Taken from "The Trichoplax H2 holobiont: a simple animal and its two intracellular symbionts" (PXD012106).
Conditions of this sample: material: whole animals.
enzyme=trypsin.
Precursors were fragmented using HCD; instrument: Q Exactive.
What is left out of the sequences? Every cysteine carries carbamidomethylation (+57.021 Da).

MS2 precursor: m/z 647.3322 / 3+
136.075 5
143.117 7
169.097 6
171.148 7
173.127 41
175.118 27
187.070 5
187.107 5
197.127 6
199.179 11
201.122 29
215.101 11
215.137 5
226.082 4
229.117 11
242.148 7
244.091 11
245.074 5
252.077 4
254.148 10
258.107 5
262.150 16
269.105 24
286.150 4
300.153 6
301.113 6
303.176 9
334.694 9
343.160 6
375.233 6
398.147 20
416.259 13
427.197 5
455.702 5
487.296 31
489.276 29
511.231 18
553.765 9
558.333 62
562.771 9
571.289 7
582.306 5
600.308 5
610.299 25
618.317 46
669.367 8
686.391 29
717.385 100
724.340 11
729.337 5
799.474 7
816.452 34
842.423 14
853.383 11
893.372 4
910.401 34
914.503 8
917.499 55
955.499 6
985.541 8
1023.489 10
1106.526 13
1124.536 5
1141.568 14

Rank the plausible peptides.
MHELVNEGITVVENLSR
Confidence: confident
Other possibilities: none close

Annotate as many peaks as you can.
173.127 int(TV-CO); 175.118 y1; 187.070 int(EG); 197.127 int(IT-H2O); 201.122 int(TV); 215.137 int(IT); 226.082 int(NE-H2O); 229.117 int(VE); 244.091 int(NE); 262.150 y2; 269.105 b2; 300.153 int(EGI); 301.113 int(NEG); 343.160 int(VNE); 375.233 y3; 398.147 b3; 427.197 b7^2; 455.702 b8^2; 489.276 y4; 511.231 b4; 553.765 b10-H2O^2; 562.771 b10^2; 582.306 a5; 600.308 y5-H2O; 610.299 b5; 618.317 y5; 717.385 y6; 724.340 b6; 816.452 y7; 853.383 b7; 893.372 b8-NH3; 910.401 b8; 917.499 y8; 1023.489 b9; 1106.526 b10-H2O; 1124.536 b10

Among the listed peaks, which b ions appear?
b2, b3, b4, b5, b6, b7, b8, b9 and b10.

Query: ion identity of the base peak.
The identity of the m/z 717.385 peak is y6: the last 6 residues (VENLSR), charge 1+.

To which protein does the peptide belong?
Syntaxin-binding protein 1 (TRIADDRAFT_20443, B3RPC7, Trichoplax adhaerens), residues 38 to 54.

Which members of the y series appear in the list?
y1, y2, y3, y4, y5, y6, y7 and y8.